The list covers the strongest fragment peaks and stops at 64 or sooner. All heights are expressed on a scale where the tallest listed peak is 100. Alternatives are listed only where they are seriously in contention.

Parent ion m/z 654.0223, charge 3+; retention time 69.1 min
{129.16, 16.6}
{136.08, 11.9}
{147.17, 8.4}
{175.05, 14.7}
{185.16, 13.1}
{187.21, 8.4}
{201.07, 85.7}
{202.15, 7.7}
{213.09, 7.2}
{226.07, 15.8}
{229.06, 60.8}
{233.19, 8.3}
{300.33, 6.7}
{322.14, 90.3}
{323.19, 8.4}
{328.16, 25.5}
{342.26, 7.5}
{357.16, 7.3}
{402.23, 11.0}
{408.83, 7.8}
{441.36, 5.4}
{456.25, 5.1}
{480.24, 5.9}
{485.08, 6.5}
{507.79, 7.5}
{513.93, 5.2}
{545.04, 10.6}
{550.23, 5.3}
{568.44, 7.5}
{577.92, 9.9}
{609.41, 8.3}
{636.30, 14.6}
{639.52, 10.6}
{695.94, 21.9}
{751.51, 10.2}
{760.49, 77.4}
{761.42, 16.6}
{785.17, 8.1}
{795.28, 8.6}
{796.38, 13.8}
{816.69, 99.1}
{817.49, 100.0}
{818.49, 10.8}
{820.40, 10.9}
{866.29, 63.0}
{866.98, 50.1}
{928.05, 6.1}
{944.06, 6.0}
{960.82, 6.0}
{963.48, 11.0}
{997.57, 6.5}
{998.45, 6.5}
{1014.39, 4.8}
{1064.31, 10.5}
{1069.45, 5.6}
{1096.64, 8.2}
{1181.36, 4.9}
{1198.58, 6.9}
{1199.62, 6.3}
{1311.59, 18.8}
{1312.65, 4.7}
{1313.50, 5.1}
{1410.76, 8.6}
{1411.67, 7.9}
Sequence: DLVLEIIREKDQADFR (99%)
PTMs: none | Chemical formula: C86H142N24O28 | Monoisotopic mass: 1959.0425 Da | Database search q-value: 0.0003 | Precursor neutral mass: 1959.045 Da
Marked peaks:
| m/z | ion |
|---|---|
| 175.05 | y1 +R |
| 322.14 | y2 +F |
| 636.30 | y5 +QAD |
| 639.52 | y10(2+) |
| 695.94 | y11(2+) +I |
| 760.49 | y12(2+) +E |
| 816.69 | y13(2+) +L |
| 545.04 | y13(3+) |
| 866.29 | y14(2+) +V |
| 577.92 | y14(3+) |
| 229.06 | b2 +DL |
| 328.16 | b3 +V |
| 441.36 | b4 +L |
| 796.38 | b7 +EII |
| 820.40 | b14(2+) |
| 751.51 | y12-18(2+) |
| 201.07 | a2 |

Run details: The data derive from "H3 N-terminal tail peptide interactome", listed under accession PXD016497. Sample species: Xenopus laevis. Recorded for this sample: material: egg extract; extract: biotinylated H3.3 N-terminal tail peptide pull-down, streptavidin beads. Proteolysis was carried out with trypsin. Which instrument and fragmentation? Orbitrap Fusion and HCD. Fragment masses are of low resolution, good to about 0.5 m/z.